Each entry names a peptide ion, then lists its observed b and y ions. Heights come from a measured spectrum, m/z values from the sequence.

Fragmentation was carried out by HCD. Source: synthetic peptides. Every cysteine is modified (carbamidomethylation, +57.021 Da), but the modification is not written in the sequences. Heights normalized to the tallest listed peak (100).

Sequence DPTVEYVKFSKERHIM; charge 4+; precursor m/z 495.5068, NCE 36
150.058[100%] = y1
783.909[88%] = y12++
229.120[85%] = y5+++
588.321[63%] = y9++
213.087[49%] = b2
524.274[46%] = y8++
719.387[45%] = y11++
556.302[34%] = y4
479.927[31%] = y11+++
263.142[29%] = y2
522.941[29%] = y12+++
637.856[29%] = y10++
555.964[23%] = y13+++
314.135[17%] = b3
450.740[17%] = y7++
589.647[17%] = y14+++
900.472[15%] = y7
833.443[14%] = y13++
1047.540[14%] = y8
685.345[12%] = y5
392.550[8%] = y9+++
400.201[8%] = y3
407.224[8%] = y6++
425.573[8%] = y10+++
621.998[6%] = y15+++
278.655[5%] = y4++
542.246[5%] = b5
813.440[5%] = y6
883.967[5%] = y14++
343.176[3%] = y5++
349.852[2%] = y8+++
413.203[2%] = b4
705.309[2%] = b6

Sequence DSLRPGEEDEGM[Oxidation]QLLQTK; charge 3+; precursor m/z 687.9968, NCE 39
472.251[100%] = b4
248.160[95%] = y2
999.438[73%] = b9
489.303[72%] = y4
147.113[64%] = y1
755.368[49%] = b7
376.219[43%] = y3
884.411[39%] = b8
602.387[34%] = y5
1185.502[33%] = b11
1128.480[26%] = b10
730.446[21%] = y6
203.066[15%] = b2
626.326[11%] = b6
934.503[8%] = y8
666.772[6%] = b12++

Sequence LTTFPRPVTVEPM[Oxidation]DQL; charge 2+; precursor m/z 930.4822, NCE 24
1241.689[100%] = b11
619.276[80%] = y5
1112.646[21%] = b10
864.935[12%] = b15++
912.530[10%] = b8
1397.709[9%] = y12
748.318[8%] = y6
1485.777[7%] = b13
699.358[6%] = y12++
260.160[5%] = y2
716.409[5%] = b6
1013.578[5%] = b9
1600.804[5%] = b14
375.187[4%] = y3
772.893[4%] = y13++
215.139[3%] = b2
800.906[3%] = b14++
823.416[3%] = y14++
948.434[3%] = y8
316.187[2%] = b3
463.255[2%] = b4
522.223[2%] = y4
743.392[2%] = b13++
847.387[2%] = y7
1144.555[2%] = y10
621.348[1%] = b11++
669.874[1%] = b12++
873.940[1%] = y15++
1544.778[1%] = y13

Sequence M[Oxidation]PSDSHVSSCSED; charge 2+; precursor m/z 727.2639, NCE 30
671.245[100%] = b6
770.314[98%] = b7
350.119[93%] = y3
596.224[86%] = b11++
660.745[84%] = b12++
1306.485[69%] = y12
245.095[64%] = b2
510.150[62%] = y4
857.346[60%] = b8
1104.408[60%] = b10
134.045[50%] = y1
944.378[43%] = b9
1209.432[41%] = y11
429.177[38%] = b8++
597.182[36%] = y5

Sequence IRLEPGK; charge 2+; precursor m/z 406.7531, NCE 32
512.319[100%] = b4
301.187[58%] = y3
666.393[46%] = b6
147.113[32%] = y1
204.134[23%] = y2
270.192[14%] = b2
383.277[7%] = b3
256.663[6%] = b4++
609.372[5%] = b5
699.415[3%] = y6
305.190[2%] = b5++
543.314[2%] = y5

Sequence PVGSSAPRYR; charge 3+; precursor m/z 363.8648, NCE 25
447.233[100%] = y8++
496.767[60%] = y9++
197.128[5%] = b2
418.722[3%] = y7++
175.119[2%] = y1
375.206[1%] = y6++

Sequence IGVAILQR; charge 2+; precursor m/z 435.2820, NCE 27
600.383[100%] = y5
756.473[94%] = y7
529.346[47%] = y4
416.262[33%] = y3
171.113[30%] = b2
699.451[27%] = y6
270.181[16%] = b3
341.218[11%] = b4
303.178[8%] = y2
175.119[6%] = y1
350.229[5%] = y6++
454.302[3%] = b5
265.176[2%] = y4++